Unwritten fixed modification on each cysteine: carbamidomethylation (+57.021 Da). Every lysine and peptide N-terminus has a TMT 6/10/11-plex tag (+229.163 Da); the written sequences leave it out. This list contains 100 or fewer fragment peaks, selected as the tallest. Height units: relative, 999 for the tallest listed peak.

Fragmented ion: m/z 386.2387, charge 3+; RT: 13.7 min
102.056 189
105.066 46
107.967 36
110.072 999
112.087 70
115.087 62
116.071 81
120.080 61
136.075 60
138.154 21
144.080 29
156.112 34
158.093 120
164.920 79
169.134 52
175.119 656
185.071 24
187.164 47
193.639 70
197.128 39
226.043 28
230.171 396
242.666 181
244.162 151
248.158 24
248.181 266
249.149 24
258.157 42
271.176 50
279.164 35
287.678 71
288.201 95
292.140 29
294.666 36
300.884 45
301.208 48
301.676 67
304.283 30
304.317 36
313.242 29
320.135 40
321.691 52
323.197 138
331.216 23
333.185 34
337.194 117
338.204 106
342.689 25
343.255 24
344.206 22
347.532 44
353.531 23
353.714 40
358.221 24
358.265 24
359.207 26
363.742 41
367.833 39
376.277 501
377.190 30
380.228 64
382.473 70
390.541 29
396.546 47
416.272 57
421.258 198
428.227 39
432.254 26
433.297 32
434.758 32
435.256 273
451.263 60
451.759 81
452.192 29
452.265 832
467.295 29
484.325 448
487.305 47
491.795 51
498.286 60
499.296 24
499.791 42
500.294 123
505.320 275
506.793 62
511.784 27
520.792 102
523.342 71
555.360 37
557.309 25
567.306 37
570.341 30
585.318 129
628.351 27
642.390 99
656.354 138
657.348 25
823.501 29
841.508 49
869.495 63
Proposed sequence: RESAPVIR
How sure: near certain, 99%
Next best: -
Share of listed intensity explained: 36%
Bonds covered: 6 of 7
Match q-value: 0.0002
Source protein: KN motif and ankyrin repeat domains 4 (Kank4, D4A6X3)
Location: 544-551
Protein's organism: Rattus norvegicus
Observed mass: 1155.694 Da
Annotation: 175.12 is y1, 288.20 is y2, 484.33 is y4, 242.67 is y4^2, 555.36 is y5, 642.39 is y6, 193.64 is b1^2, 258.16 is b2^2, 301.68 is b3^2, 337.19 is b4^2, 869.50 is b6, 435.26 is b6^2, 491.80 is b7^2, 158.09 is y1-17, 271.18 is y2-17, 467.30 is y4-17, 498.29 is b2-17, 585.32 is b3-17, 656.35 is b4-17, 841.51 is a6, 380.23 is parent-18^3, 102.06 is imm. E, 112.09 is imm. R-17, 230.17 is intact tag

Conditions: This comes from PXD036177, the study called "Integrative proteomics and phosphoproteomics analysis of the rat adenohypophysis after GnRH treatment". Source organism: Rattus norvegicus. enzyme=trypsin. Run on Q Exactive HF, fragmented with HCD.